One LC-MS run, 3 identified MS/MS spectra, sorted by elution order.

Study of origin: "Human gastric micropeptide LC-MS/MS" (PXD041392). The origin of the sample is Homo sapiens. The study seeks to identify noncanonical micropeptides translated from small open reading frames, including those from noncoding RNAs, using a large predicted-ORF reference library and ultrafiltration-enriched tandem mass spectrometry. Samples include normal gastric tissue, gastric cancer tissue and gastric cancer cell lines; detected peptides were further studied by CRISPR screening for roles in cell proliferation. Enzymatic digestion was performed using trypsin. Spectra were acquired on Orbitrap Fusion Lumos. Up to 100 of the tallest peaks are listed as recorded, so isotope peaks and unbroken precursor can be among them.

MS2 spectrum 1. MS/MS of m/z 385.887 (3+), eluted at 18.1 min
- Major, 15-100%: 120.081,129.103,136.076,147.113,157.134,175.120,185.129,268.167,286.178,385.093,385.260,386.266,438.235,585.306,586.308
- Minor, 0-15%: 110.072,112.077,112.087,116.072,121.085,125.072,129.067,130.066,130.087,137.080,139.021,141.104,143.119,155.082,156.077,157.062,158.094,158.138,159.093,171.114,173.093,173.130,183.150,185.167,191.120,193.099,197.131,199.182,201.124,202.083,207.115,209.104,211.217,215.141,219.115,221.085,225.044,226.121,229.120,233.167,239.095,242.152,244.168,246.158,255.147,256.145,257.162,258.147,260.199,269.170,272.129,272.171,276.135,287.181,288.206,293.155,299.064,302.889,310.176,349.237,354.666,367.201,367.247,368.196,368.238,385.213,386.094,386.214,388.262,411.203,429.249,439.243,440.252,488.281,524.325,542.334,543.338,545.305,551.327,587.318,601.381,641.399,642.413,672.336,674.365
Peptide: KLESFYIQK
Reliability: strong
Matched intensity: 19% | Bonds covered: 3 of 8
Peak labels: 120.081: imm F, 121.085: imm F isotope, 129.103: y1-18, 130.087: y1-17, 136.076: imm Y, 137.080: imm Y isotope, 147.113: y1, 257.162: y2-18, 258.147: y2-17, 388.262: y3, 440.252: b4-18, 551.327: y4, 587.318: b5-18

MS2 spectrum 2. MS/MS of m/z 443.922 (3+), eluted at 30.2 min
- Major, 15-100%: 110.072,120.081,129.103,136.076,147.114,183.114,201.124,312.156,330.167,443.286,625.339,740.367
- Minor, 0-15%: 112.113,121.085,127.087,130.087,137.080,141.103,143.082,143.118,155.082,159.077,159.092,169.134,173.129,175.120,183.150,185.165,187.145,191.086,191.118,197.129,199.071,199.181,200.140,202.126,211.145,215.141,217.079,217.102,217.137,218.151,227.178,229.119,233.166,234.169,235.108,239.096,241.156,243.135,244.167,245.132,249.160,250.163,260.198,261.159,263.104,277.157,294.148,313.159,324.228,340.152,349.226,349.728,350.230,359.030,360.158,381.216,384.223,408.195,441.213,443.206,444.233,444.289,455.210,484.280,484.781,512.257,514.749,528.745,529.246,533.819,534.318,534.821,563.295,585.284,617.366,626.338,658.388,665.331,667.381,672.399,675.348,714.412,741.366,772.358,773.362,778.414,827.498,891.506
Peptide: DLPLLIENM(+15.99)KK
Reliability: strong
Matched intensity: 16% | Bonds covered: 5 of 10
Peak labels: 129.103: y1-18, 130.087: y1-17, 147.114: y1, 201.124: a2, 202.126: a2 isotope, 229.119: b2, 665.331: y5, 714.412: y6-64, 778.414: y6, 827.498: y7-64, 891.506: y7

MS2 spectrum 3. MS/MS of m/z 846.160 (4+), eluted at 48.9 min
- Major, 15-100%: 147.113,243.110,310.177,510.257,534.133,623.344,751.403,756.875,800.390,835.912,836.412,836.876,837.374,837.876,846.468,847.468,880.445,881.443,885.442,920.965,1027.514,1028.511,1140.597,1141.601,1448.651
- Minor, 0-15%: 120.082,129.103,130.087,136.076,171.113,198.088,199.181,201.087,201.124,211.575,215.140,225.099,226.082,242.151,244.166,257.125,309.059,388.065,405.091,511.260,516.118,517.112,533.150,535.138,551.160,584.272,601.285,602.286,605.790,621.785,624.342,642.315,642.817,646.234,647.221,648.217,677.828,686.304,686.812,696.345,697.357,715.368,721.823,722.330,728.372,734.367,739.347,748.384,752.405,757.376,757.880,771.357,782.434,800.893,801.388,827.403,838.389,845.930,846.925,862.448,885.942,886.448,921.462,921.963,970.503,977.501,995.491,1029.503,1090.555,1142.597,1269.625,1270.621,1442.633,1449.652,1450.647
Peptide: GAQAGTQVEEAEAEAVAVASGTAGGDDGGASGRPLPK
Reliability: strong
Matched intensity: 22% | Bonds covered: 12 of 36
Peak labels: 129.103: y1-18, 130.087: y1-17, 147.113: y1, 242.151: int(AVA), 244.166: y2, 257.125: b3, 642.315: y14(2+), 642.817: y14(2+) isotope, 677.828: y15(2+), 696.345: b8-17, 728.372: y16(2+), 756.875: y17(2+), 757.376: y17(2+) isotope, 757.880: y17(2+) 2nd isotope, 800.390: y18(2+), 800.893: y18(2+) isotope, 801.388: y18(2+) 2nd isotope, 827.403: y19-17(2+), 835.912: y19(2+), 836.412: y19(2+) isotope, 885.442: y20(2+), 885.942: y20(2+) isotope, 886.448: y20(2+) 2nd isotope, 920.965: y21(2+), 921.462: y21(2+) isotope, 921.963: y21(2+) 2nd isotope, 970.503: y22(2+), 1442.633: b15